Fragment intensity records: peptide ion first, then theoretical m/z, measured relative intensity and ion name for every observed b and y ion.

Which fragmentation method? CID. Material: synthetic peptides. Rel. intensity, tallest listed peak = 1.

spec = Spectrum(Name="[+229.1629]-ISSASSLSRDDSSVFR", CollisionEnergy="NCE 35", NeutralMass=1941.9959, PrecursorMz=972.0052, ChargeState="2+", mzs=[430.286,559.822,588.355,595.320,617.335,675.387,710.347,713.850,757.366,761.881,762.419,800.882,811.415,825.374,875.504,884.949,962.536,1118.637,1233.664,1348.691,1435.723,1522.755,1621.823,1768.891], intensities=[0.02,0.02,0.05,0.93,0.07,0.12,0.44,0.02,0.02,0.05,0.05,0.05,0.07,0.10,0.10,0.22,0.93,0.07,0.54,1.00,0.02,0.02,0.02,0.15], ann=["b2","b9++","b4","y5","b10++","b5","y6","y13++","y14++","b13++","b6","y15++","b14++","y7","b7","b15++","b8","b9","b10","b11","b12","b13","b14","b15"])

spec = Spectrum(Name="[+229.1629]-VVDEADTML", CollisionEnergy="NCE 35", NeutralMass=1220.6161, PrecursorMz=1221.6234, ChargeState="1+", mzs=[428.307,543.334,672.377,743.414,858.441,893.392,959.488,1090.529], intensities=[0.06,0.42,0.22,0.16,1.00,0.01,0.47,0.55], ann=["b2","b3","b4","b5","b6","y8","b7","b8"])

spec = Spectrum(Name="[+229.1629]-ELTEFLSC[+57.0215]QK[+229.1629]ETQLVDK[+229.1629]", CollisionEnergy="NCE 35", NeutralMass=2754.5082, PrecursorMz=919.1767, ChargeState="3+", mzs=[359.213,376.276,472.297,491.303,573.345,590.371,702.387,703.455,709.935,773.964,831.514,847.963,849.456,853.979,897.495,912.484,932.561,954.037,962.540,1027.571,1049.572,1061.604,1083.579,1092.093,1133.114,1142.617,1190.627,1199.159,1209.602,1337.661,1418.862,1694.919], intensities=[0.09,0.47,0.07,0.09,0.06,0.11,0.14,0.19,0.08,0.05,0.08,0.17,0.23,0.09,0.32,0.03,0.12,0.03,0.18,0.36,0.04,0.08,0.29,0.09,0.20,0.08,1.00,0.22,0.02,0.03,0.05,0.02], ann=["b1","y1","b2","y2","b3","y3","b4","y4","y8++","y9++","y5","b10++","b5","y10++","y11++","b11++","y6","y12++","b6","y13++","b7","y7","b14++","y14++","b15++","y15++","b16++","y16++","b8","b9","y8","b10"])

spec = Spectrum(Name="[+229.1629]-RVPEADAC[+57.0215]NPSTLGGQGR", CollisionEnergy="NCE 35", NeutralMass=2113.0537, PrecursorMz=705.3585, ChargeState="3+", mzs=[232.140,344.690,356.221,386.271,391.740,417.220,436.733,449.253,474.242,484.772,485.340,493.754,564.787,573.770,587.326,609.288,621.809,670.335,688.374,711.435,713.851,764.375,775.406,782.472,815.368,820.917,849.428,872.458,877.938,897.499,941.968,968.536,970.478,986.501,1128.567,1146.532,1217.569,1242.610,1403.633], intensities=[0.01,0.02,0.09,0.03,0.03,0.04,0.07,1.00,0.26,0.05,0.06,0.02,0.11,0.02,0.14,0.03,0.72,0.10,0.17,0.02,0.07,0.09,0.13,0.02,0.02,0.07,0.05,0.59,0.03,0.08,0.02,0.05,0.05,0.10,0.03,0.03,0.17,0.08,0.01], ann=["y2","y7++","b4++","b1","b5++","y4","y9++","b6++","y5","b7++","b2","y10++","b8++","y11++","y6","y12++","b9++","b10++","y7","b4","b11++","b12++","y8","b5","y16++","b13++","b14++","y9","b15++","b6","b16++","b7","b17++","y10","b8","y11","y12","b9","y14"])

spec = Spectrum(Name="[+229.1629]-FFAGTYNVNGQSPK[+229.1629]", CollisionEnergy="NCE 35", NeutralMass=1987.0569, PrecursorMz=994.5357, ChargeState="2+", mzs=[376.276,377.239,473.328,524.307,560.361,595.344,652.366,688.419,745.441,753.413,859.484,916.477,958.552,1030.520,1072.595,1129.588,1235.658,1243.631,1300.652,1336.706,1393.727,1428.711,1464.764,1515.743,1611.833,1612.796], intensities=[0.29,0.34,1.00,0.44,0.39,0.37,0.21,0.06,0.39,0.35,0.60,0.36,0.29,0.36,0.34,0.43,0.27,0.26,0.11,0.15,0.42,0.38,0.26,0.48,0.26,0.26], ann=["y1","b1","y2","b2","y3","b3","b4","y4","y5","b5","y6","b6","y7","b7","y8","b8","y9","b9","b10","y10","y11","b11","y12","b12","y13","b13"])

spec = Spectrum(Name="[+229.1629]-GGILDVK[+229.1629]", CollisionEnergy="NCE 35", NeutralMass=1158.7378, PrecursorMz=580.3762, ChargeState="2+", mzs=[287.192,344.213,376.276,457.297,475.344,570.381,590.371,685.408,703.455,784.477,816.539,873.561], intensities=[0.03,0.06,0.19,0.12,1.00,0.09,0.07,0.63,0.07,0.03,0.02,0.02], ann=["b1","b2","y1","b3","y2","b4","y3","b5","y4","b6","y5","y6"])

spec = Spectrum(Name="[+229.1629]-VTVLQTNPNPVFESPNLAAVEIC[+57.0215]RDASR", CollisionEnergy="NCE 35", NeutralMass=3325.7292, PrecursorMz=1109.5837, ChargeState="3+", mzs=[329.239,333.188,430.286,439.219,448.215,529.355,588.793,624.312,642.439,680.854,737.875,764.347,770.497,786.402,829.918,871.545,877.431,894.439,967.973,985.588,1006.473,1017.507,1066.034,1082.641,1123.055,1171.582,1176.579,1196.684,1228.603,1247.616,1279.127,1293.736,1343.156,1392.805,1399.698,1440.268,1449.232,1474.743,1497.781,1499.756,1533.300,1539.873,1571.796,1576.816,1658.828,1668.916,1755.948], intensities=[0.04,0.06,0.11,0.05,0.02,0.15,0.02,0.02,0.17,0.02,0.01,0.01,0.20,0.09,0.42,0.12,0.05,0.04,0.15,0.34,0.02,0.01,0.17,0.07,0.05,0.36,0.01,0.16,0.24,0.01,0.21,0.01,0.11,0.06,0.33,0.03,0.28,0.01,0.50,1.00,0.01,0.06,0.03,0.09,0.05,0.13,0.04], ann=["b1","y3","b2","y7++","y4","b3","y10++","y11++","b4","y12++","y13++","y6","b5","y14++","y15++","b6","y7","y16++","y17++","b7","y8","y18++","y19++","b8","y20++","y21++","y10","b9","y22++","y11","y23++","b10","y24++","b11","y25++","b24++","y26++","y13","b25++","y27++","b26++","b12","y14","b27++","y15","b13","b14"])

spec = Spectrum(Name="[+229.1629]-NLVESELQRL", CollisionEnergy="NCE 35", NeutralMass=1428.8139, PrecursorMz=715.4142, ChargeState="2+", mzs=[288.203,344.213,416.262,457.297,529.346,556.366,649.867,685.408,745.420,772.440,874.463,901.483,973.531,1014.567,1086.615,1142.625], intensities=[0.03,0.36,0.14,0.44,0.54,0.42,1.00,0.76,0.60,0.16,0.42,0.77,0.47,0.31,0.27,0.16], ann=["y2","b1","y3","b2","y4","b3","b9++","b4","y6","b5","y7","b6","y8","b7","y9","b8"])

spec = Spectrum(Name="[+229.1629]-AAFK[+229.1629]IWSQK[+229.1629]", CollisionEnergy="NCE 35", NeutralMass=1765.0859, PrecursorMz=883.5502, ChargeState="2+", mzs=[301.207,372.244,376.276,438.789,495.331,504.334,519.313,588.371,591.366,624.397,631.887,695.916,697.932,733.450,777.446,876.571,890.530,989.655,1175.734,1247.788,1262.766,1390.825,1394.856,1465.893], intensities=[0.14,0.13,0.34,0.06,0.02,0.19,0.16,0.13,0.60,0.13,0.08,0.18,0.34,0.54,1.00,0.26,0.14,0.49,0.32,0.21,0.13,0.18,0.14,0.14], ann=["b1","b2","y1","b4++","b5++","y2","b3","b6++","y3","y6++","b7++","b8++","y7++","y8++","y4","b4","y5","b5","b6","y6","b7","b8","y7","y8"])

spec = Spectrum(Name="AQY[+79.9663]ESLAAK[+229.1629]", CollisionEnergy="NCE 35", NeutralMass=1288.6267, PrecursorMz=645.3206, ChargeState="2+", mzs=[200.103,359.737,376.276,424.258,443.133,447.313,518.350,545.773,572.175,609.802,631.434,659.207,718.466,772.291,843.328,847.509,914.366,1090.538], intensities=[0.03,0.01,0.87,0.01,0.10,1.00,0.79,0.09,0.25,0.16,0.23,0.08,0.23,0.24,0.43,0.12,0.42,0.15], ann=["b2","y5++","y1","y6++","b3","y2","y3","y7++","b4","y8++","y4","b5","y5","b6","b7","y6","b8","y7"])

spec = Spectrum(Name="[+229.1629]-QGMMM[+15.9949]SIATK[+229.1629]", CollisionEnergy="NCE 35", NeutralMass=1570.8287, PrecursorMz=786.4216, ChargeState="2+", mzs=[358.229,374.742,376.276,415.250,477.323,513.780,546.291,548.361,579.300,607.811,661.445,677.331,748.477,824.367,895.512,911.399,1024.483,1026.552,1095.520,1157.593,1196.568,1214.615], intensities=[0.57,0.01,0.77,0.27,0.66,0.03,0.57,1.00,0.01,0.02,0.39,0.30,0.68,0.24,0.06,0.19,0.39,0.25,0.41,0.05,0.34,0.55], ann=["b1","y5++","y1","b2","y2","y7++","b3","y3","y8++","y9++","y4","b4","y5","b5","y6","b6","b7","y7","b8","y8","b9","y9"])

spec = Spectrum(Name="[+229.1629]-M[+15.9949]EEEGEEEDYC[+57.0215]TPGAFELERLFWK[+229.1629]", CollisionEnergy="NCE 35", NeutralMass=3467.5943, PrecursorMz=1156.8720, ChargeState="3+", mzs=[376.276,489.808,861.482,912.006,950.397,978.609,992.022,1073.553,1079.440,1107.651,1131.067,1195.588,1260.109,1323.510,1324.631,1353.141,1417.663,1486.573,1546.705,1624.905,1646.604,1721.958], intensities=[0.04,0.08,0.08,0.08,0.04,0.04,0.04,1.00,0.04,0.08,0.08,0.08,0.24,0.16,0.12,0.24,0.04,0.04,0.08,0.08,0.08,0.04], ann=["y1","y5++","y12++","y13++","b6","y5","y14++","y15++","b7","y6","y16++","y17++","y18++","b9","y19++","y20++","y21++","b10","y23++","y11","b11","y12"])

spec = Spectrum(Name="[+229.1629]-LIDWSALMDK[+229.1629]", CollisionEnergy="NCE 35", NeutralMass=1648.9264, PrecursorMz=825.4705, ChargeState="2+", mzs=[343.254,376.276,456.338,491.303,571.365,622.343,735.427,757.445,806.464,844.477,893.496,915.514,1028.598,1079.576,1159.638,1194.603,1274.665,1307.687], intensities=[0.18,0.53,0.14,0.09,1.00,0.17,0.14,0.14,0.13,0.11,0.20,0.13,0.19,0.99,0.11,0.27,0.60,0.20], ann=["b1","y1","b2","y2","b3","y3","y4","b4","y5","b5","y6","b6","b7","y7","b8","y8","b9","y9"])